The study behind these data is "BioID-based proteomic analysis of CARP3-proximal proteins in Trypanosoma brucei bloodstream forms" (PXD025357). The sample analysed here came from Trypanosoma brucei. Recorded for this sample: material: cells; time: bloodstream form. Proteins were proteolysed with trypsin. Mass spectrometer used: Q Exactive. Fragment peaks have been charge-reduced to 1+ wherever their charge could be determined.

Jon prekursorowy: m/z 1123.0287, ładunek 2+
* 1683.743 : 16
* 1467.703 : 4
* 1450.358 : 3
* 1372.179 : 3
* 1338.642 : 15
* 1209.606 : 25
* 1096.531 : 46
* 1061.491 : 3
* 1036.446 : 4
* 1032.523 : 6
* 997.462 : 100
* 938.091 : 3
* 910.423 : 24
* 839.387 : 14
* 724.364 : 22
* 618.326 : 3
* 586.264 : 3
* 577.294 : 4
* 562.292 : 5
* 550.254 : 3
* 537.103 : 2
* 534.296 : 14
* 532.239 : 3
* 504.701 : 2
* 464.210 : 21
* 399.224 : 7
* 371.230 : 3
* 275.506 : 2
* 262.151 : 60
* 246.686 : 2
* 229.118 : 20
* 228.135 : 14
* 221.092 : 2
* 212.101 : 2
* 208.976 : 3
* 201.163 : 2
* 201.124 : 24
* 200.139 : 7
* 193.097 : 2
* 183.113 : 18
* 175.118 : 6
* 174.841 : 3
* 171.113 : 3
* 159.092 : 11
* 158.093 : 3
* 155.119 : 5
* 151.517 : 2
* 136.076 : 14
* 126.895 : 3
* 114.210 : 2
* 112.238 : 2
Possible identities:
1) N[+0.9840]ILGYTDEELVSADFISDSR: 0.98
Modifications: deamidation on N1
Calculated mass: 2244.0434 Da
Error: -0.2 ppm
Matched intensity: 80%
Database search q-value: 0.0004
Source protein: Glyceraldehyde-3-phosphate dehydrogenase, glycosomal (P22512)
Location: 287-306
Precursor neutral mass: 2244.043 Da
Residues whose order the peaks leave open: N1-I2, L3-G4, T6-D7, S17-D18
Fragment assignments:
136.08,immonium Y
158.09,y(1)-NH3
171.11,int. LG
175.12,y(1)
193.10,int. GY-CO
201.12,a(2)
221.09,int. GY
229.12,b(2)
262.15,y(2)
371.23,a(4)
399.22,b(4)
464.21,y(4)
534.30,a(5)
562.29,b(5)
577.29,y(5)
724.36,y(6)
839.39,y(7)
910.42,y(8)
997.46,y(9)
1036.45,b(9)
1096.53,y(10)
1209.61,y(11)
1338.64,y(12)
1467.70,y(13)
1683.74,y(15)